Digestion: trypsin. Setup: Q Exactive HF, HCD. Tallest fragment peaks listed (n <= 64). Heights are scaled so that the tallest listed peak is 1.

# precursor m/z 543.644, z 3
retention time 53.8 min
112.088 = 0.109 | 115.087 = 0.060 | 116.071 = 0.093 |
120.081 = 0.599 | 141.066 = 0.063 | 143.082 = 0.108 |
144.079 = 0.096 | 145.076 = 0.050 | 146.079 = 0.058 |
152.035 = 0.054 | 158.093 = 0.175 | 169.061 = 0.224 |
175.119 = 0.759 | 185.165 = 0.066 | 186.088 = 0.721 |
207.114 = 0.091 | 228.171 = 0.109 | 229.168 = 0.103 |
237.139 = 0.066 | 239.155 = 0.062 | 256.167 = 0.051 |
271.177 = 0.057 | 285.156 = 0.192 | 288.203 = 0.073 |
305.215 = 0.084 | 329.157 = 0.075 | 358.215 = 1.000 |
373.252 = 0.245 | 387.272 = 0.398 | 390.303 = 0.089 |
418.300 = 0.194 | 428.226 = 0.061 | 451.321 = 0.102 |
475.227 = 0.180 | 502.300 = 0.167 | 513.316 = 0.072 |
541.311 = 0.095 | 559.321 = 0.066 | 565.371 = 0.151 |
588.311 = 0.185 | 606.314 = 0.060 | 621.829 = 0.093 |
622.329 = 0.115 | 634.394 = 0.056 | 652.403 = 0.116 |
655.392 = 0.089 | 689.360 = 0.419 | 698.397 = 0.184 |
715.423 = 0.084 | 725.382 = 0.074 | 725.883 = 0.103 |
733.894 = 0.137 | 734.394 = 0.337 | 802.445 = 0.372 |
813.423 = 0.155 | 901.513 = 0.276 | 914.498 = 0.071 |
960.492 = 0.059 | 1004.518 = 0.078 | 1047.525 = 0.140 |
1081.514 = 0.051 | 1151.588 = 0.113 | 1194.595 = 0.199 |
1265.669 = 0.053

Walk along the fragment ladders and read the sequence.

With a charge of 3+, the precursor at m/z 543.644 amounts to 1627.910 Da as a neutral molecule.

y ions, from the C-terminus, starting at water plus a proton (19.018):
y1 175.119: +156.101 = R
y2 288.203: +113.084 = L/I
y3 387.272: +99.069 = V
y4 502.300: +115.028 = D
y6 715.423: +213.123 = a gap (could be G + R, or N + V, in either order)
From the last y ion to the whole peptide (MH+): 913.49 = a gap that this step does not resolve

b ions: N-terminus first, starting mass one proton (1.007):
b1 418.300: +417.293 = L/I with the terminal +304.21
b2 565.371: +147.071 = F
b3 652.403: +87.032 = S
b5 914.498: +262.095 = a gap (could be D + F, or M + M, in either order)

Combined: [TMTpro]-LFS{262.095}{213.123}DVLR. These steps give only the mass of each gap. L = Leu or Ile.

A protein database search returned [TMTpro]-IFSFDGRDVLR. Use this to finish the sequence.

Gap 262.095 -> FD (262.095)
Gap 213.123 -> GR (213.123)
Whole peptide: calculated 1627.901 Da, measured 1627.910.

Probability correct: 0.99
Interpreted peaks:
imm(R-NH3)	112.088
imm(F)	120.081
y1-NH3	158.093
y1	175.119
y2-NH3	271.177
y2	288.203
whole tag	305.215
internal DGR	329.157
y6++	358.215
y3	387.272
a1	390.303
b1	418.300
internal GRDV	428.226
y4	502.300
b2	565.371
y10++	606.314
b8++	621.829
b8++ isotope	622.329
b3-H2O	634.394
b3	652.403
y6-NH3	698.397
y6	715.423
y7-NH3	813.423
b5	914.498
y8-NH3	960.492
y9-NH3	1047.525
y10-NH3	1194.595